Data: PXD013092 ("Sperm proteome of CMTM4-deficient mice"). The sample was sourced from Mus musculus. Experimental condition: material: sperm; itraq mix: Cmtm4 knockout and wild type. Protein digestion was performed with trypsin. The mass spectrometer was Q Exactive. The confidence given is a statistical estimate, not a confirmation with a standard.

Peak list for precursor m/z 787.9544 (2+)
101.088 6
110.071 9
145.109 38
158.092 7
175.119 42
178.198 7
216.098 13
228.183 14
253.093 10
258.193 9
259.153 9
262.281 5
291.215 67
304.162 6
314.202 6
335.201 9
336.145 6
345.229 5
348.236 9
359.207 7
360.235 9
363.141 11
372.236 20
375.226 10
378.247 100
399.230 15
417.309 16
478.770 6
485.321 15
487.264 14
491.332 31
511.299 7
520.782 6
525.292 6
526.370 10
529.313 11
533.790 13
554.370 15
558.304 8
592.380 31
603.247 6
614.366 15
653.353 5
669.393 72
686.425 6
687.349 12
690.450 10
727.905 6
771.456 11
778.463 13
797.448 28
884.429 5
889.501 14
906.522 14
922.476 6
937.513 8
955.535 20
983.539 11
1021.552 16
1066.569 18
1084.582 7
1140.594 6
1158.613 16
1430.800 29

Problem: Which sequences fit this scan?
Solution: {"[iTRAQ4plex]-K[iTRAQ4plex]HDQWTISK[iTRAQ4plex]": 0.99}

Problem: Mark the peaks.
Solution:
y2: 378.25
b3: 669.39
y1: 291.22
intact tag: 145.11
y3: 491.33
y4: 592.38
b4: 797.45
a5: 955.54
b6-H2O: 1066.57
y7: 1021.55
y8: 1158.61
b1: 417.31
b4++: 399.23
b2: 554.37
y6-NH3: 889.50
y6: 906.52
b6-H2O++: 533.79
y5: 778.46
b5: 983.54
a2: 526.37
internal HD: 253.09
y2-H2O: 360.24
imm H: 110.07
b6: 1084.58
y8-H2O: 1140.59